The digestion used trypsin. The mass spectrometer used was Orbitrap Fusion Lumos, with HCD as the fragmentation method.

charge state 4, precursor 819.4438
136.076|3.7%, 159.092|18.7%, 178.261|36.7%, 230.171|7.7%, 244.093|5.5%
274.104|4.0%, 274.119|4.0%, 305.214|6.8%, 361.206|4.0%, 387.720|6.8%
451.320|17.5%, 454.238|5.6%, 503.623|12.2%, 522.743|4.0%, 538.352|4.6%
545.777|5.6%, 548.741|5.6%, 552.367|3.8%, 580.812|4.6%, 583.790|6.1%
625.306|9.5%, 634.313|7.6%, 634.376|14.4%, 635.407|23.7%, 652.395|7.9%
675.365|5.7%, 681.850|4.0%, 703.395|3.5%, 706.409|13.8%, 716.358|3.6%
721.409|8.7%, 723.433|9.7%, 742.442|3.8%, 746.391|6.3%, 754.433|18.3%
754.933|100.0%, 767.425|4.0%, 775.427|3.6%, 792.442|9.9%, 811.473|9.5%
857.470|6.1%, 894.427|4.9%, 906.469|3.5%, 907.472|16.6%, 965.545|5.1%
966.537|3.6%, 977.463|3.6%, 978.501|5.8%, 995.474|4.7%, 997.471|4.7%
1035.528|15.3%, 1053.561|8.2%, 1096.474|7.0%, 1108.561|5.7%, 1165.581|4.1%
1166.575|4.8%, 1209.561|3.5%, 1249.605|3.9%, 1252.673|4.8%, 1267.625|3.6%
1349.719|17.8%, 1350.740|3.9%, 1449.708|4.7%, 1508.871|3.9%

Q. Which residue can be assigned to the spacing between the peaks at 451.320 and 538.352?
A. Gap of 87.032 observed, consistent with residue mass 87.032 for serine (S).

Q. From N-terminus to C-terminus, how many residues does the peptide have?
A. Peptide length = 22 residues.

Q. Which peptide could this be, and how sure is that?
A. [+304.2071]-ESISADQMTLSWLPPK[+304.2071]DDGGSK[+304.2071] (prob. 99%)

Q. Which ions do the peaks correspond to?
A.
| m/z | ion |
|---|---|
| 159.092 | immonium W |
| 244.093 | DQ internal |
| 274.104 | SAD internal |
| 274.119 | SW internal |
| 305.214 | cleaved tag |
| 451.320 | y1 |
| 503.623 | y9^3+ |
| 538.352 | y2 |
| 634.376 | b3 |
| 652.395 | y4 |
| 703.395 | b4-H2O |
| 706.409 | y8^2+ |
| 721.409 | b4 |
| 742.442 | PPK[+304.2071]D internal |
| 754.933 | y9^2+ |
| 767.425 | y5 |
| 792.442 | b5 |
| 811.473 | y10^2+ |
| 857.470 | PPK[+304.2071]DD internal |
| 907.472 | b6 |
| 1035.528 | b7 |
| 1166.575 | b8 |
| 1249.605 | b9-H2O |
| 1267.625 | b9 |
| 1449.708 | b11-H2O |
| 1508.871 | y9 |

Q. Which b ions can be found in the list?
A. b3, b4, b5, b6, b7, b8 and b9.

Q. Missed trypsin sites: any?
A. 1, located after K16.